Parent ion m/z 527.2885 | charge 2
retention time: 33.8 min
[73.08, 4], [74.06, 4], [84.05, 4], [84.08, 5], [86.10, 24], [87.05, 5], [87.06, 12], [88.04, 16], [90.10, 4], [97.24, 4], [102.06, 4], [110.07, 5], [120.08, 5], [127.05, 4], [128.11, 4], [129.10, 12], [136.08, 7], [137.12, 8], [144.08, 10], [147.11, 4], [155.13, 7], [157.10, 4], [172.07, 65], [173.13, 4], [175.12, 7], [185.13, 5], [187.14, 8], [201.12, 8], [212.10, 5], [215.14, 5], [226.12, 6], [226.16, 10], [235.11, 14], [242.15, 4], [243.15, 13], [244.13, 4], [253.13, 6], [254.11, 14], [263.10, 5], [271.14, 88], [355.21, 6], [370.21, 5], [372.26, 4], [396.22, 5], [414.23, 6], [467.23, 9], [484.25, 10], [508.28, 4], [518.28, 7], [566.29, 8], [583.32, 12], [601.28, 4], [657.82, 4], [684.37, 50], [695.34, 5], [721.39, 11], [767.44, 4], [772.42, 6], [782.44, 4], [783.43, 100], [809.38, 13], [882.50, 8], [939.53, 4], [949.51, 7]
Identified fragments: 155.13 = y1 +K[+8.0142]; 226.16 = y2 +A; 355.21 = y3 +E; 484.25 = y4 +E; 583.32 = y5 +V; 684.37 = y6 +T; 783.43 = y7 +V; 882.50 = y8 +V; 939.53 = y9 +G; 172.07 = b2 +NG; 271.14 = b3 +V; 370.21 = b4 +V; 137.12 = y1-H2O; 467.23 = y4-NH3; 566.29 = y5-NH3; 253.13 = b3-H2O; 254.11 = b3-NH3; 87.06 = a1; 144.08 = a2; 243.15 = a3; 518.28 = p-H2O^2; 129.10 = internal GV-CO; 157.10 = internal GV; 173.13 = internal VT-CO; 201.12 = internal VT; 74.06 = imm(T); 84.05 = imm(E-H2O); 102.06 = imm(E)
Possible identities:
  NGVVTVEEAK[+8.0142] (99%)
Modifications: a heavy SILAC label on K10
Intensity explained: 68%
Cleavages seen: 9 of 9
From protein: Glucosidase 2 subunit beta (GCS2beta, Q9VJD1)
Precursor neutral mass: 1052.562 Da
Order not fixed by the main ion series: none

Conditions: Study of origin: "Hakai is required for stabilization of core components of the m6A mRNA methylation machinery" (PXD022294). This sample is of Drosophila melanogaster origin. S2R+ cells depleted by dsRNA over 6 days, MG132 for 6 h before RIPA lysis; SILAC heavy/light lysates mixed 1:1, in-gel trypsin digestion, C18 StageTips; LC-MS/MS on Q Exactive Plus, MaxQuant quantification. Sample conditions: strain: S2R+; material: cells; silac mix: Hakai knockdown (heavy) vs lacZ control knockdown (light), forward. The peptides result from digestion with trypsin. The measurements used Q Exactive Plus as the mass spectrometer and HCD for fragmentation.